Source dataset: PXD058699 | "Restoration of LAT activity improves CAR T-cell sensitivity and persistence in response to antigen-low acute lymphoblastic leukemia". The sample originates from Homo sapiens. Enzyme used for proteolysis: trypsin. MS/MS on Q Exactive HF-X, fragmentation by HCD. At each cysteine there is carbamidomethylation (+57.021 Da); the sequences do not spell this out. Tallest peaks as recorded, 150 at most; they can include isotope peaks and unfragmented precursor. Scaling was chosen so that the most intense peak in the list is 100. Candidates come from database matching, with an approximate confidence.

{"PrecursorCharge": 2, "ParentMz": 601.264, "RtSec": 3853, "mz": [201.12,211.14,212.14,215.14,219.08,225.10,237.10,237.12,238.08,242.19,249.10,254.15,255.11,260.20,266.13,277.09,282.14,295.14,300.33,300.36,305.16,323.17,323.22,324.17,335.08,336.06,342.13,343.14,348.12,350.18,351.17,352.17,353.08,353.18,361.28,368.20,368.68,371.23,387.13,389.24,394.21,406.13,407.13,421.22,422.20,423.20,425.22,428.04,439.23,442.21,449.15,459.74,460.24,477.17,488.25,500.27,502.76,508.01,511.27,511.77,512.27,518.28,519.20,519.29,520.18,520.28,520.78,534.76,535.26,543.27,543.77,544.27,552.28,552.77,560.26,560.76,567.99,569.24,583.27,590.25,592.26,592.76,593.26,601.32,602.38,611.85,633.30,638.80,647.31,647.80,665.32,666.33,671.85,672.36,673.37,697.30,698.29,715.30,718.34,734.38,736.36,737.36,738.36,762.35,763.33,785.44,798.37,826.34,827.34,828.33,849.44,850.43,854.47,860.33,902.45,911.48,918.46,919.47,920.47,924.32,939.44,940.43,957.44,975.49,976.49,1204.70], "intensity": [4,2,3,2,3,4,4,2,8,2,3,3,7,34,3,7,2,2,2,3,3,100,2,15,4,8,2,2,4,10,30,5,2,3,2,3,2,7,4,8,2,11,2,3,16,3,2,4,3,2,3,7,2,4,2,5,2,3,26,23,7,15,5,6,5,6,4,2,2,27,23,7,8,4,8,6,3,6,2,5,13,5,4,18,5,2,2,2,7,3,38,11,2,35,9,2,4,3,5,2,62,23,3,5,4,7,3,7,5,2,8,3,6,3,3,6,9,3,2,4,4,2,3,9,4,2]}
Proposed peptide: QGS[Phospho]LAM[Oxidation]EELK (confidence 99%)
Modified residues: phosphorylation on S3 and oxidation on M6; Molecular formula: C46H81N12O21PS; Theoretical neutral mass: 1200.5098 Da; Bond coverage: 6 of 9; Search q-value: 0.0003; Protein match: Leukosialin (SPN, P16150); Observed mass: 1200.513 Da; Order not shown by the fragments: Q1-S3, L9-K10
Explained peaks: y(6) at 736.36, y(5) at 665.32, y(6)-CH4SO at 672.36, y(2) at 260.20, y(6) 13C at 737.36, y(5)-CH4SO at 601.32, y(4) at 518.28, precursor-H2O 2+ at 592.26, int M[Oxidation]EE at 406.13, y(9)-H3PO4 at 975.49, y(8)-H3PO4 at 918.46, y(6)-CH4SO 13C at 673.37, y(3) at 389.24, precursor-H3PO4 2+ at 552.28, y(7) at 849.44, b(3)-NH3 at 336.06, y(3)-H2O at 371.23, b(3)-H3PO4 at 255.11, y(7)-CH4SO at 785.44, y(8)-H3PO4 2+ at 459.74, y(5)-H2O at 647.31, y(4) 13C at 519.29, precursor-H2O 2+ 13C at 592.76, b(5)-NH3 at 520.18, y(4)-H2O at 500.27, y(6)-H2O at 718.34, b(8)-H2O at 924.32, precursor-H3PO4 2+ 13C at 552.77, y(9)-H3PO4 13C at 976.49, b(3)-H2O at 335.08, int AM[Oxidation]E at 348.12, precursor-H2O 2+ 13C2 at 593.26, int AM[Oxidation]EE at 477.17, y(8)-H3PO4 13C at 919.47, b(4)-NH3 at 449.15, b(4)-H3PO4 at 368.20, y(6) 13C2 at 738.36, b(5)-H3PO4 at 439.23, b(9)-H3PO4 at 957.44, y(7) 2+ at 425.22, int M[Oxidation]EE 13C at 407.13, y(9)-H3PO4 2+ at 488.25, y(2)-H2O at 242.19, b(3) at 353.08, y(6) 2+ at 368.68, y(8)-H3PO4 13C2 at 920.47, y(8)-H3PO4 2+ 13C at 460.24